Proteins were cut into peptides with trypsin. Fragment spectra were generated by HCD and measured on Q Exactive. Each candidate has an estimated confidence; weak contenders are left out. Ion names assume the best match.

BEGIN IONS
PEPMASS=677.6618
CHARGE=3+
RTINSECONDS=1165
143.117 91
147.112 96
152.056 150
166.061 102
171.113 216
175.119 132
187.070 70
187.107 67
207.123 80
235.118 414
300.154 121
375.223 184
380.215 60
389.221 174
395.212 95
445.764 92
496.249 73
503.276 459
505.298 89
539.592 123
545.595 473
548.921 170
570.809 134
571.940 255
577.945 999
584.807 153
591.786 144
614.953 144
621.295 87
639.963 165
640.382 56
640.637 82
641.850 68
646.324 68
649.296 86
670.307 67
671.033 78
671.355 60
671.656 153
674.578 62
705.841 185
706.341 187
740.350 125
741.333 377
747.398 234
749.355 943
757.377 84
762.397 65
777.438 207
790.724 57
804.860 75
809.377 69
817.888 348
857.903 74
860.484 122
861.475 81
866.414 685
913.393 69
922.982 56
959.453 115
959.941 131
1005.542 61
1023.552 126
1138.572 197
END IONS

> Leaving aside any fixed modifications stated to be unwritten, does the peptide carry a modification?
The answer is no.

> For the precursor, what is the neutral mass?
2029.964 Da, from (m/z − 1.00728) × 3.

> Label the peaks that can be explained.
143.117: a2 | 171.113: b2 | 175.119: y1 | 300.154: b3 | 577.945: y15+++ | 591.786: y10++ | 621.295: b6 | 639.963: y17+++ | 649.296: y11++ | 671.656: prec-H2O+++ | 705.841: y12++ | 706.341: y12++ iso1 | 740.350: y13-H2O++ | 741.333: y6 | 749.355: y13++ | 809.377: y14-NH3++ | 817.888: y14++ | 857.903: y15-NH3++ | 866.414: y15++ | 913.393: y8 | 959.453: y17++

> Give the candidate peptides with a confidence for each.
LGEPHSIDRLGDASYNMR
Probability correct: 99%
Probably mixed in: LATRPTHLDYLNQSTGLK (3+), giving 147.112: y1 | 505.298: y5 | 747.398: y7 | 777.438: b7 | 860.484: y8 | 1005.542: b9 | 1138.572: y10